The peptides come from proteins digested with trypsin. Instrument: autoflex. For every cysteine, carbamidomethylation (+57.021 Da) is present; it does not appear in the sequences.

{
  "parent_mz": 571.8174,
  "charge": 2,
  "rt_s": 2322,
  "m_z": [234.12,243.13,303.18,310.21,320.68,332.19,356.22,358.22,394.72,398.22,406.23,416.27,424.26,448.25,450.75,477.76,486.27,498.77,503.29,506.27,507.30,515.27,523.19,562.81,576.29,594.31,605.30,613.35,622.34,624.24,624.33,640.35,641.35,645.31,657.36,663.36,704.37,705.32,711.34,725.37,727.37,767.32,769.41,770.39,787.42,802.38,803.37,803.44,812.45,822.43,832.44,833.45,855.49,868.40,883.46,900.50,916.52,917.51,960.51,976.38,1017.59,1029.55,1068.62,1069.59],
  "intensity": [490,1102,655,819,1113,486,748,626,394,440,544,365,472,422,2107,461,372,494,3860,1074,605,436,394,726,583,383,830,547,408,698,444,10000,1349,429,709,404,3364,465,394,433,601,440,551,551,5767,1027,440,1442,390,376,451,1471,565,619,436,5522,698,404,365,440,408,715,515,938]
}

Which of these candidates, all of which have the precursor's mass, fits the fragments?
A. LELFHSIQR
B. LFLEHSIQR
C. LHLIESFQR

(A)
In terms of matched b and y ions, the counts are 13 for A, 9 for B and 3 for C.

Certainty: high, 99%
Labelled peaks: y2 +QR 303.18; y3 +I 416.27; y6 +FHS 787.42; y7 +L 900.50; y7++ 450.75; y8 +E 1029.55; y8++ 515.27; b2 +LE 243.13; b3 +L 356.22; b4 +F 503.29; b5 +H 640.35; b5++ 320.68; b6 +S 727.37; y4-NH3 486.27; y6-H2O 769.41; y6-NH3 770.39; y7-NH3 883.46; y8-H2O++ 506.27; b5-H2O 622.34; parent-H2O++ 562.81; int(LFH) 398.22
Probably co-isolated: GAPLVVICQGK (2+, m/z 571.32): y5 605.30; y6 704.37; y7 803.44; y8 916.52